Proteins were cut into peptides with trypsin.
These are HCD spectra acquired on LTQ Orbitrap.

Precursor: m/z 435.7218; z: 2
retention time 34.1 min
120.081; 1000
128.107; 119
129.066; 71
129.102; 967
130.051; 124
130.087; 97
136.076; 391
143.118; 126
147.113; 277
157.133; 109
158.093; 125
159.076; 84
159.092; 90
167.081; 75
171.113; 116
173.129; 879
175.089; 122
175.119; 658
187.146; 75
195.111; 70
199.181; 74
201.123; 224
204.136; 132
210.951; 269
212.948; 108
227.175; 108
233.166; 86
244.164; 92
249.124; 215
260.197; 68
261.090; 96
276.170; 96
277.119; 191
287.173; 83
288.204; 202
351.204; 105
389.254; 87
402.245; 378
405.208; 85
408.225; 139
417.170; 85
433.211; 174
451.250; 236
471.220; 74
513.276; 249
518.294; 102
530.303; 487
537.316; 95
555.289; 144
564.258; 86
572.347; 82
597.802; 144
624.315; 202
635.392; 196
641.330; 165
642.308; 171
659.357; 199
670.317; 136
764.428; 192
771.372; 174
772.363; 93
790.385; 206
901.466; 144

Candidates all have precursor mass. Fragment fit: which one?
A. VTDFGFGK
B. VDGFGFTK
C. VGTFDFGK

Option A. b and y ions that find a matching peak: 8 for A, 2 for B and 5 for C.

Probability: 0.99
Interpreted peaks: 147.11 -> y1; 204.14 -> y2; 351.20 -> y3; 408.23 -> y4; 555.29 -> y5; 670.32 -> y6; 771.37 -> y7; 201.12 -> b2; 129.10 -> y1-H2O; 130.09 -> y1-NH3; 173.13 -> a2; 120.08 -> F immonium
Probable second peptide in the scan: IKFEMEQNLR [z=3] - 175.12 -> y1; 288.20 -> y2; 389.25 -> b3; 402.25 -> y3; 518.29 -> b4; 530.30 -> y4; 790.39 -> y6